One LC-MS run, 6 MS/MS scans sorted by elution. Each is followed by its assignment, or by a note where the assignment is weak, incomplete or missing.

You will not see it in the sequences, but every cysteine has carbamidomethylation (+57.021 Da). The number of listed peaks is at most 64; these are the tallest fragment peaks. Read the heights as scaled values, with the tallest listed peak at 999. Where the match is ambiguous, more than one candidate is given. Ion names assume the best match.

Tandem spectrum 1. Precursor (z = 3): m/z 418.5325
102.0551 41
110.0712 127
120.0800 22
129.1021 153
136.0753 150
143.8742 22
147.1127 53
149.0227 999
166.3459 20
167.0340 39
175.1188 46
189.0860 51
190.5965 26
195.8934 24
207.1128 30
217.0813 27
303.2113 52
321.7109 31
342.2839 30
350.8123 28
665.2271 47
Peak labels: -
Best candidate: unidentified

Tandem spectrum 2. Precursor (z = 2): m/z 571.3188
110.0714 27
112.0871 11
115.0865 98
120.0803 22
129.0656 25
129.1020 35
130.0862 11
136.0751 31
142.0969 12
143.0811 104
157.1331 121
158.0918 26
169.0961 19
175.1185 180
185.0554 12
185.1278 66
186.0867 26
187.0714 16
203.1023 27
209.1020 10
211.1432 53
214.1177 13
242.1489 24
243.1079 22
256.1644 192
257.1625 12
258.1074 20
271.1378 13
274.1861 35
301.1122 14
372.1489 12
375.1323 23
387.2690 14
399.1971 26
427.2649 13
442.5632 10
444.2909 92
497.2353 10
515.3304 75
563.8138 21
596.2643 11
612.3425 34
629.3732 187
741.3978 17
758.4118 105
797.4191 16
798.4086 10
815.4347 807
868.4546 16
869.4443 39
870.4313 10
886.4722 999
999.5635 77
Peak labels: [(175.12, "y1"), (515.33, "y5"), (242.15, "b2"), (797.42, "b8"), (158.09, "y1-NH3"), (112.09, "immonium R-NH3")]
Best candidate: QIAGEQGLVAR
Reliability: 35%
Next best: anything else - 65%

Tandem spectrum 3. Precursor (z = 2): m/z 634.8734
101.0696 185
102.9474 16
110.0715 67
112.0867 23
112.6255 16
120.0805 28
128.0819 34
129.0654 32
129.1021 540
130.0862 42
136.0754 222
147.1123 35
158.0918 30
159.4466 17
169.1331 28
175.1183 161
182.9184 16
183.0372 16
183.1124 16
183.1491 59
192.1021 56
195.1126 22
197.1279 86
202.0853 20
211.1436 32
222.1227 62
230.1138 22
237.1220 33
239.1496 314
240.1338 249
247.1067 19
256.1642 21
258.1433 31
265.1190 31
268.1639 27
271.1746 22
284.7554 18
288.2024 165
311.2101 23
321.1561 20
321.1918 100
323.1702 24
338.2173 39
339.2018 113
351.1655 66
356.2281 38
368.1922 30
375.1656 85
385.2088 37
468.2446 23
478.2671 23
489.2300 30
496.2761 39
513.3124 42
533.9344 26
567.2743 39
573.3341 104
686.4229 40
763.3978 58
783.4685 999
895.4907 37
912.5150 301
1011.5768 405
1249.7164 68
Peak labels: -
Best candidate: none found

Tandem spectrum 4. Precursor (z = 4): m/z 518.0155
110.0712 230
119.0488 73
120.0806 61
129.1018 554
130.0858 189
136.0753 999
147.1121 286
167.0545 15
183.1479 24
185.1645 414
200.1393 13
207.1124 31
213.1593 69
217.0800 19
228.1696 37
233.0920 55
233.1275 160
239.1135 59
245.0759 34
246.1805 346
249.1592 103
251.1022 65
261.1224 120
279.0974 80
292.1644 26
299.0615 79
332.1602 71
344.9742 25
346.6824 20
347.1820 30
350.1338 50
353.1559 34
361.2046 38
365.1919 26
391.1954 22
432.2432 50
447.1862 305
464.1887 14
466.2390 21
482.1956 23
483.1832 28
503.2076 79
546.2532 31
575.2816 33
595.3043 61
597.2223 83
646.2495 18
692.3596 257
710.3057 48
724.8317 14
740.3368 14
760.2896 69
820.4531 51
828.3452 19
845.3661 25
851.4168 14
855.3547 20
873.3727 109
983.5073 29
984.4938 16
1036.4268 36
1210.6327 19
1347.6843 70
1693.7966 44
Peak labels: -
Best candidate: unassigned

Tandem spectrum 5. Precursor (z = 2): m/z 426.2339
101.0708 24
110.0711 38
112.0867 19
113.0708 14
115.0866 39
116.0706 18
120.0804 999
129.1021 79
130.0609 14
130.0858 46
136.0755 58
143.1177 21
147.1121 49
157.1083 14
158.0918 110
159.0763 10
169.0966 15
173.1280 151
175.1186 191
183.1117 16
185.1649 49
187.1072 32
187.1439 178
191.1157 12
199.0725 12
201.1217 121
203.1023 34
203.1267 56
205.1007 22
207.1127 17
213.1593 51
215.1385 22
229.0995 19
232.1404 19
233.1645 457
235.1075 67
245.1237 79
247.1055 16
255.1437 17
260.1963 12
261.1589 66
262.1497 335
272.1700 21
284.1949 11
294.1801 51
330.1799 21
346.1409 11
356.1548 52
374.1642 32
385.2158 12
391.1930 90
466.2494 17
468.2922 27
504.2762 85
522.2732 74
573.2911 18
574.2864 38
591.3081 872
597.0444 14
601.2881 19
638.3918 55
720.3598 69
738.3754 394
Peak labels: [(175.12, "y1"), (262.15, "y2"), (391.19, "y3"), (504.28, "y4"), (591.31, "y5"), (738.38, "y6"), (261.16, "b2"), (157.11, "y1-H2O"), (158.09, "y1-NH3"), (245.12, "y2-NH3"), (374.16, "y3-NH3"), (574.29, "y5-NH3"), (720.36, "y6-H2O"), (330.18, "b3-H2O"), (233.16, "a2"), (173.13, "int. SL-CO"), (183.11, "int. SL-H2O"), (201.12, "int. SL"), (207.11, "int. FS-CO"), (235.11, "int. FS"), (112.09, "immonium R-NH3"), (120.08, "immonium F")]
Best candidate: LFSLESR
Reliability: 98%
Next best: none found
Calculated monoisotopic mass: 850.4549 Da
Precursor error: -1.9 ppm
Order not shown by the fragments: none

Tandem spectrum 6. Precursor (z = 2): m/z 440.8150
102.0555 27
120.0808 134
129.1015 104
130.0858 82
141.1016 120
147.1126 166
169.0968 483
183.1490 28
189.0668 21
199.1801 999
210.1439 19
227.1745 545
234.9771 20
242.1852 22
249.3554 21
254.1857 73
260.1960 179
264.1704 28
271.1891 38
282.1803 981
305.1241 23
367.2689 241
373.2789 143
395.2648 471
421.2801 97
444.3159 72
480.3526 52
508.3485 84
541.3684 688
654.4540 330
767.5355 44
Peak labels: [(147.11, "y1"), (260.20, "y2"), (373.28, "y3"), (444.32, "y4"), (541.37, "y5"), (271.19, "y5++"), (654.45, "y6"), (767.54, "y7"), (227.17, "b2"), (508.35, "b5"), (129.10, "y1-H2O"), (130.09, "y1-NH3"), (242.19, "y2-H2O"), (199.18, "a2"), (480.35, "a5"), (141.10, "int. PA-CO"), (169.10, "int. PA"), (282.18, "int. LPA"), (395.26, "int. LLPA")]
Best candidate: ILLPALLK
Reliability: 99%
Next best: none found
Calculated monoisotopic mass: 879.6157 Da
Precursor error: -0.3 ppm
Order not shown by the fragments: none

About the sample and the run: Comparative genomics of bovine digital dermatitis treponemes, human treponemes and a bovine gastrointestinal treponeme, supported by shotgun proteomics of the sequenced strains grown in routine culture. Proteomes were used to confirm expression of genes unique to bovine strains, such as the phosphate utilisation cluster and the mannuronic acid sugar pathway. Recorded for this sample: material: cell pellet. The sample was digested using trypsin. Recorded on Q Exactive.